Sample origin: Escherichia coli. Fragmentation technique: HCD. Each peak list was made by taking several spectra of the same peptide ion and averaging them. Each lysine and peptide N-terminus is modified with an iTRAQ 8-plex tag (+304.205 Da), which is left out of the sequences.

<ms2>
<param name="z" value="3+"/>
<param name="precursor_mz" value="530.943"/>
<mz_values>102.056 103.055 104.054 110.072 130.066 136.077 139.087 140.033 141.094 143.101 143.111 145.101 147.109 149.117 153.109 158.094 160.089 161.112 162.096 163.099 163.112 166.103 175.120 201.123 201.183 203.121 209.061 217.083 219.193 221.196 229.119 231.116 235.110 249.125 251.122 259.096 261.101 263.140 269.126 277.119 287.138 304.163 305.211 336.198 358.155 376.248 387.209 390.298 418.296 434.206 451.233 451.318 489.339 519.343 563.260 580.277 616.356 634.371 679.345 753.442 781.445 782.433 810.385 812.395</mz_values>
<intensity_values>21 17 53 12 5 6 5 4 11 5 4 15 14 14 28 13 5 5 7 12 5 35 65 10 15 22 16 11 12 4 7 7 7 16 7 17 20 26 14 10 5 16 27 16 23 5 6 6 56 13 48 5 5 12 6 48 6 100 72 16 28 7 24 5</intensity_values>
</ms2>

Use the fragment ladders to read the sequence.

Neutral mass 1589.807 Da (precursor m/z 530.943, 3+).

y series, C-terminal end first, starting from the mass of water plus a proton (19.018):
y1 175.120: +156.102 = R
y2 304.163: +129.043 = E
y3 451.233: +147.070 = F
y4 580.277: +129.044 = E
y5 679.345: +99.068 = V
y6 810.385: +131.040 = M
Taking the last y ion from MH+ leaves 780.43 = an unread stretch

From a start of one proton (1.007), the b ions read from the N-terminal end:
b1 418.296: +417.289 = L/I with the terminal +304.21
b2 519.343: +101.047 = T
b3 634.371: +115.028 = D
b4 781.445: +147.074 = F

The peptide LTDFMVEFER is the match, with a theoretical mass of 1589.807 Da. The ladders do not distinguish L from I.

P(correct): 0.99
Matched peaks:
102.056 → immonium E
104.054 → immonium M
158.094 → y1-NH3
175.120 → y1
201.123 → int. VE-CO
203.121 → int. MV-CO
217.083 → int. TD
229.119 → int. VE
231.116 → int. MV
249.125 → int. EF-CO
277.119 → int. EF
287.138 → y2-NH3
304.163 → y2
305.211 → tag ion
390.298 → a1
418.296 → b1
434.206 → y3-NH3
451.233 → y3
519.343 → b2
580.277 → y4
616.356 → b3-H2O
634.371 → b3
679.345 → y5
753.442 → a4
781.445 → b4
810.385 → y6